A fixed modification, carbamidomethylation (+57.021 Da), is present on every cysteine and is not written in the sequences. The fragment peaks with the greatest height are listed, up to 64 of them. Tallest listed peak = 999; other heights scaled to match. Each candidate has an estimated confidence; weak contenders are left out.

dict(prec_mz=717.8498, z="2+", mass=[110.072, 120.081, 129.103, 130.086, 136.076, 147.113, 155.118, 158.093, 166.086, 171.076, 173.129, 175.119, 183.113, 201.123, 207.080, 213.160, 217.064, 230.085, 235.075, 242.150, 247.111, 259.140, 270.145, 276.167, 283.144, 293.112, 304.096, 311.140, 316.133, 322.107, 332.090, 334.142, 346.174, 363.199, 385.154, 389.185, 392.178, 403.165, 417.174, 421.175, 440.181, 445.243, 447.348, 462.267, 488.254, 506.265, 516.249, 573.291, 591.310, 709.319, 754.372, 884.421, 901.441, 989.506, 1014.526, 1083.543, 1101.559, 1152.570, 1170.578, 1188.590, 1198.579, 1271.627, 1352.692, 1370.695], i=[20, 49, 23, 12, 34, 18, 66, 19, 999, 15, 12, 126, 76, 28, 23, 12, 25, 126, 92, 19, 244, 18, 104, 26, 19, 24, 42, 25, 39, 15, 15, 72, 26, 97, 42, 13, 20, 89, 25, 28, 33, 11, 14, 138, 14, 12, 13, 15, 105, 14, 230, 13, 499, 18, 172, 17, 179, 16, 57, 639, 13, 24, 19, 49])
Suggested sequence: VM[+15.9949]SSIFYEVSTR - 99%
Modifications: oxidation on M2 | Chemical formula: C63H99N15O21S | Monoisotopic mass: 1433.6861 Da | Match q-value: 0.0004 | Neutral mass: 1433.685 Da
Matched peaks: F immonium 120.081, Y immonium 136.076, y(1)-NH3 158.093, int(SI-CO) 173.129, y(1) 175.119, b(2)-CH4SO 183.113, int(SI) 201.123, int(M[+15.9949]S-CO) 207.080, int(M[+15.9949]S-H2O) 217.064, int(M[+15.9949]S) 235.075, b(2) 247.111, y(2)-NH3 259.140, b(3)-CH4SO 270.145, y(2) 276.167, int(FY-CO) 283.144, int(YE) 293.112, int(M[+15.9949]SS-H2O) 304.096, int(FY) 311.140, b(3)-H2O 316.133, int(M[+15.9949]SS) 322.107, b(3) 334.142, y(3)-NH3 346.174, y(3) 363.199, b(4)-H2O 403.165, b(4) 421.175, int(FYE) 440.181, y(4)-NH3 445.243, y(4) 462.267, b(5)-H2O 516.249, y(5) 591.310, y(6) 754.372, y(7)-NH3 884.421, y(7) 901.441, y(8) 1014.526, y(9)-H2O 1083.543, y(9) 1101.559, y(10)-H2O 1170.578, y(10) 1188.590, y(11)-CH4SO 1271.627

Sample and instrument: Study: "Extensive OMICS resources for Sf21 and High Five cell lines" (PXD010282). Species in the dataset: Spodoptera frugiperda and Trichoplusia ni. Experimental condition: strain: Sf21; material: cells; extract: tryptic peptides, high pH reversed-phase prefractionated; method: MaxQuant Andromeda peak list, HCD FTMS. Proteolysis was carried out with trypsin. Processing: isotope clusters collapsed and converted to charge 1; other peaks left as measured.